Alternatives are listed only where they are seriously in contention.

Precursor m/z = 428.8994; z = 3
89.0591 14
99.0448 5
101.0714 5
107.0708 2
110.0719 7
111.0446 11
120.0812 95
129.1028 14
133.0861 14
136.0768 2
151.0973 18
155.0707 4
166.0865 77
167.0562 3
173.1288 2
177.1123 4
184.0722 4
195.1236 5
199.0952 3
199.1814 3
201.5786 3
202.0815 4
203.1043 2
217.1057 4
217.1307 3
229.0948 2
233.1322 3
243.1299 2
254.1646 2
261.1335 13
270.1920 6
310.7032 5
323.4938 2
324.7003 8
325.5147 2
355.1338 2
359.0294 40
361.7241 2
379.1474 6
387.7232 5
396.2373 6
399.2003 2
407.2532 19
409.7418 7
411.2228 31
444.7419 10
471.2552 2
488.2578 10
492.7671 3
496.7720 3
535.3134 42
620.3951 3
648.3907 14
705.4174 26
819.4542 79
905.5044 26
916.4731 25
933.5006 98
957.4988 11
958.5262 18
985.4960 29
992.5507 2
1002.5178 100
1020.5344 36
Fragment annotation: 101.0714 -> imm Q; 110.0719 -> imm H; 120.0812 -> imm F; 166.0865 -> y(1); 184.0722 -> internal-NS-H2O; 195.1236 -> b(3)-H2O++; 202.0815 -> internal-NS; 229.0948 -> internal-NN; 270.1920 -> b(2); 324.7003 -> b(5)++; 399.2003 -> internal-LGNN; 407.2532 -> b(3); 535.3134 -> b(4); 620.3951 -> a(5); 648.3907 -> b(5); 705.4174 -> b(6); 819.4542 -> b(7); 905.5044 -> a(8); 916.4731 -> b(8)-NH3; 933.5006 -> b(8); 1002.5178 -> b(9)-H2O; 1020.5344 -> b(9)
Peptide: RLHQLGNNSVF
Confidence: near certain
PTMs: none | Elemental formula: C56H89N19O16 | Share of listed intensity explained: 68% | Backbone bonds with an ion: 9 of 10 | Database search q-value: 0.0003 | Organism: Homo sapiens

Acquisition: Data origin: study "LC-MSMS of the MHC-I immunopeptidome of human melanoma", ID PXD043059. The material is from Homo sapiens. Recorded for this sample: extract: MHC class I immunoprecipitated peptides. Note that the peptides were measured with no protease digestion. Instrument used: orbitrap.